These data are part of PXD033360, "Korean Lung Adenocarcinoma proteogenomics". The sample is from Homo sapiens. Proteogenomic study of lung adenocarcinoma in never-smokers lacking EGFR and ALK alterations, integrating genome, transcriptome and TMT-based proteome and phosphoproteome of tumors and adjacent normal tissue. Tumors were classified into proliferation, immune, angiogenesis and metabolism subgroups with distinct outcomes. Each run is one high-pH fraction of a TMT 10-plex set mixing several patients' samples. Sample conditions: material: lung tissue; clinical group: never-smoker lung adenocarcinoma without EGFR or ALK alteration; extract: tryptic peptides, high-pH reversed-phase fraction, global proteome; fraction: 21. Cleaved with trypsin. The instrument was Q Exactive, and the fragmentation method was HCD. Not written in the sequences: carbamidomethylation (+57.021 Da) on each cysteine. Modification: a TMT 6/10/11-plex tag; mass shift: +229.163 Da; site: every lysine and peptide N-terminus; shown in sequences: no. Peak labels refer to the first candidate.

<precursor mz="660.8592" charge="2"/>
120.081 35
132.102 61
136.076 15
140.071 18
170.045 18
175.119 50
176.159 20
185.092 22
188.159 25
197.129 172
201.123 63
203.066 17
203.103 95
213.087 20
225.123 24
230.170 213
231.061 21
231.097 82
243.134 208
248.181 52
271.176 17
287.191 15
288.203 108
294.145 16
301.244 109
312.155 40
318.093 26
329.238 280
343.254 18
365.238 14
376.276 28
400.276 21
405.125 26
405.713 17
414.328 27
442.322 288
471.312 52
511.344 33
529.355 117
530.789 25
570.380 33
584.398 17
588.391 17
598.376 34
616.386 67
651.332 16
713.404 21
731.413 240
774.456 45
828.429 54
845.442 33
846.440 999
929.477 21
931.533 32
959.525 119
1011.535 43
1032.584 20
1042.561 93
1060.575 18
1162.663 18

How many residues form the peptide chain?
10 residues long.

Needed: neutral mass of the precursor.
Computed: 1319.704 Da. Method: (m/z − 1.00728) × 2.

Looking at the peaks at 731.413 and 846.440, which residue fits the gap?
The separation is 115.027, consistent with aspartate (D) at residue mass 115.027.

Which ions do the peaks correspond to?
132.102: y1 +L
329.238: b1 +V
442.322: b2 +I
529.355: b3 +S
616.386: b4 +S
731.413: b5 +D
846.440: b6 +D
959.525: b7 +L
1060.575: b8 +T
243.134: y2-H2O
511.344: b3-H2O
598.376: b4-H2O
713.404: b5-H2O
828.429: b6-H2O
1042.561: b8-H2O
301.244: a1
414.328: a2
588.391: a4
931.533: a7
1032.584: a8
201.123: internal IS
203.066: internal SD
203.103: internal TE-CO
213.087: internal TE-H2O
231.061: internal DD
231.097: internal TE
318.093: internal SDD
405.125: internal SSDD
230.170: cleaved tag

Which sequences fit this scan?
VISSDDLTEL
Posterior probability: 0.99

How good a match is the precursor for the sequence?
Referenced to the computed m/z of 660.8584, the error is +1.2 ppm.

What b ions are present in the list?
b1, b2, b3, b4, b5, b6, b7 and b8.

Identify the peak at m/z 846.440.
m/z 846.440 is b6: the first 6 residues (VISSDD), charge 1+.